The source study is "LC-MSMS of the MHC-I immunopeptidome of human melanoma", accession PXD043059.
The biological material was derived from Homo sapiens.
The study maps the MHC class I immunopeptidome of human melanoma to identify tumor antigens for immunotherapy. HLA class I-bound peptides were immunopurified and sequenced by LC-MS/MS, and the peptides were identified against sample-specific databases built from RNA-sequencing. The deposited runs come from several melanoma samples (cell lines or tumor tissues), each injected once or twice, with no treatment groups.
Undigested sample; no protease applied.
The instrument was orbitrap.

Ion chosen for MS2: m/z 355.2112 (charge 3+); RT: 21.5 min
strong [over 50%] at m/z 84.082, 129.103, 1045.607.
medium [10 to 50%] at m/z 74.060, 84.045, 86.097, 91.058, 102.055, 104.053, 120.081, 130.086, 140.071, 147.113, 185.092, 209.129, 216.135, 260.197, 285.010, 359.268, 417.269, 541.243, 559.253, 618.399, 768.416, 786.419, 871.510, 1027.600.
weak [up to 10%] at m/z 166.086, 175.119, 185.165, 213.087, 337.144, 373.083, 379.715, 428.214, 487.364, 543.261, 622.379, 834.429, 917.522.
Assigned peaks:
y1-H2O	129.103
Imm-K-NH3	84.082
y1	147.113
y1-NH3	130.086
Imm-L/I	86.097
Imm-E-H2O	84.045
y1²⁺	74.060
y2	260.197
b7-H2O	786.419
b5-H2O	559.253
y7²⁺	417.269
y3	359.268
Imm-M	104.053
y5	618.399
a1	102.055
b2-H2O	213.087
b8	917.522
y4	487.364
b4-H2O	428.214
Shortlist: {"ETSKMKVLK": "99%"}
Chemical formula: C46H86N12O14S; Monoisotopic mass: 1062.6107 Da; Error: +1.0 ppm; Intensity explained: 56%; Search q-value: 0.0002; Neutral mass: 1062.612 Da; Residues whose order the peaks leave open: E1-T2, S3-K4